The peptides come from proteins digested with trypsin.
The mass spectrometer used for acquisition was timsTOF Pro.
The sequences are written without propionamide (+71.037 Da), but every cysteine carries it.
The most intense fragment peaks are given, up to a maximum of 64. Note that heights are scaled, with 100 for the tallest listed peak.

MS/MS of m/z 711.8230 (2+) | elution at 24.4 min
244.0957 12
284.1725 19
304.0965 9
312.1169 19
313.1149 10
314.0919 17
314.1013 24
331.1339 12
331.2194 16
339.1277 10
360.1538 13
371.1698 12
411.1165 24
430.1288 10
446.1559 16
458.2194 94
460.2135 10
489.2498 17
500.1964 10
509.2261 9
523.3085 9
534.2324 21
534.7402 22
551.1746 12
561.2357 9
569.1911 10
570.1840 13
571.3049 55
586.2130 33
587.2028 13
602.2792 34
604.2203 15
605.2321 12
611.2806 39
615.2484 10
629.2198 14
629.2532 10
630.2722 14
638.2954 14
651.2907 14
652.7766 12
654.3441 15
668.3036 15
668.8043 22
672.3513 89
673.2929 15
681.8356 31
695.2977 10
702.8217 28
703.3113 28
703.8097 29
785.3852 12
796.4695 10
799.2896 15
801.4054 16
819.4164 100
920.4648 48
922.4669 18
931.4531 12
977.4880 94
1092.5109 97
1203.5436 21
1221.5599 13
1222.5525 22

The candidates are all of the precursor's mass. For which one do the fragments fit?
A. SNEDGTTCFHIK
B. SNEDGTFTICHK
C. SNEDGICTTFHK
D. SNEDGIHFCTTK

B fits best. Matched ions (b and y): 10 for A, 14 for B, 9 for C and 8 for D.

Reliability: secure
Peak identities: y(6)+ at 819.4164; y(9)+ at 1092.5109; y(8)+ at 977.4880; y(3)+ at 458.2194; y(5)+ at 672.3513; y(4)+ at 571.3049; y(7)+ at 920.4648; y(10)++ at 611.2806; y(10)-H2O++ at 602.2792; b(6)-H2O+ at 586.2130; p-NH3++ iso1 at 703.8097; p-NH3++ at 703.3113; p-H2O++ at 702.8217; b(3)-NH3+ at 314.1013; y(11)++ iso1 at 668.8043; y(10)-H2O+ at 1203.5436; y(2)+ at 284.1725; y(8)++ at 489.2498; y(6)-H2O+ at 801.4054; b(4)+ at 446.1559; y(11)++ at 668.3036; b(6)+ at 604.2203; y(5)-H2O+ at 654.3441; b(6)-NH3+ at 587.2028; y(10)+ at 1221.5599; b(3)-H2O+ at 313.1149